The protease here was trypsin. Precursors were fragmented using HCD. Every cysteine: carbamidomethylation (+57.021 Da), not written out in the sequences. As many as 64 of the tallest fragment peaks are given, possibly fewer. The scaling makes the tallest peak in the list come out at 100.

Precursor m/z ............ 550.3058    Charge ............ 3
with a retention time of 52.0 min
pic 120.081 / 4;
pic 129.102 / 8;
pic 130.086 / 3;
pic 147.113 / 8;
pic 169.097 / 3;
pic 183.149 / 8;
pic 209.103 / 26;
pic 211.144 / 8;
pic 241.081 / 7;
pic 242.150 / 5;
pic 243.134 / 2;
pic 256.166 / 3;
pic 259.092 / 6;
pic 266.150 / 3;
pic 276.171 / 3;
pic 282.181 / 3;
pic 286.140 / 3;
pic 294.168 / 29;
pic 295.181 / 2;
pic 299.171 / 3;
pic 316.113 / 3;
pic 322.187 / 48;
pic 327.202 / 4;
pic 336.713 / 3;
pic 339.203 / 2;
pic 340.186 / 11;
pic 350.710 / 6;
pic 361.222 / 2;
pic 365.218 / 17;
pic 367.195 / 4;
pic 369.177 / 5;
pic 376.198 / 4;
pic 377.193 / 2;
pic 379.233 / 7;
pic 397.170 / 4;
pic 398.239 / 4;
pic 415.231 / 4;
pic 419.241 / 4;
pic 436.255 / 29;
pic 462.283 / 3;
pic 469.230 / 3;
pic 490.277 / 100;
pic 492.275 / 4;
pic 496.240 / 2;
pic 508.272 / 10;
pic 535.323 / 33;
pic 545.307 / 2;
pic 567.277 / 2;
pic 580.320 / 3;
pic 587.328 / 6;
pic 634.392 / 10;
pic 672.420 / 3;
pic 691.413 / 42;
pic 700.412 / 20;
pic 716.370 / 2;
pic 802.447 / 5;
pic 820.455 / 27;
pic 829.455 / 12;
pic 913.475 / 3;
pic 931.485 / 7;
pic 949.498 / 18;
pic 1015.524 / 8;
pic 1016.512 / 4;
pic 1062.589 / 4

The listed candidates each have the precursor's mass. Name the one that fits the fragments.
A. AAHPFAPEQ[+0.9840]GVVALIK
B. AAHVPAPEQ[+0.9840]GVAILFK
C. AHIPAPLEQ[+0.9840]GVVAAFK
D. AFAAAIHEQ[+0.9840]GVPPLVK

C, namely AHIPAPLEQ[+0.9840]GVVAAFK. Matched b and y ions by option: 2 for A, 2 for B, 21 for C and 2 for D.

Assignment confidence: 99%
Ion assignments:
147.113 y1 +K
365.218 y3 +AF
436.255 y4 +A
535.323 y5 +V
634.392 y6 +V
691.413 y7 +G
820.455 y8 +Q[+0.9840]
949.498 y9 +E
1062.589 y10 +L
580.320 y11++ +P
209.103 b2 +AH
322.187 b3 +I
419.241 b4 +P
490.277 b5 +A
587.328 b6 +P
294.168 b6++
700.412 b7 +L
350.710 b7++
829.455 b8 +E
415.231 b8++
1015.524 b10 +Q[+0.9840]G
129.102 y1-H2O
130.086 y1-NH3
276.171 y2-H2O
931.485 y9-H2O
462.283 a5
672.420 a7
169.097 int(PA)
183.149 int(IP-CO)
211.144 int(IP)
241.081 int(EQ[+0.9840]-H2O)
242.150 int(VAA)
243.134 int(LE)
256.166 int(GVV)
259.092 int(EQ[+0.9840])
266.150 int(PAP)
282.181 int(IPA)
286.140 int(Q[+0.9840]GV)
316.113 int(EQ[+0.9840]G)
327.202 int(GVVA)
340.186 int(PLE)
379.233 int(IPAP)
469.230 int(PLEQ[+0.9840])
508.272 int(PAPLE)
120.081 F immonium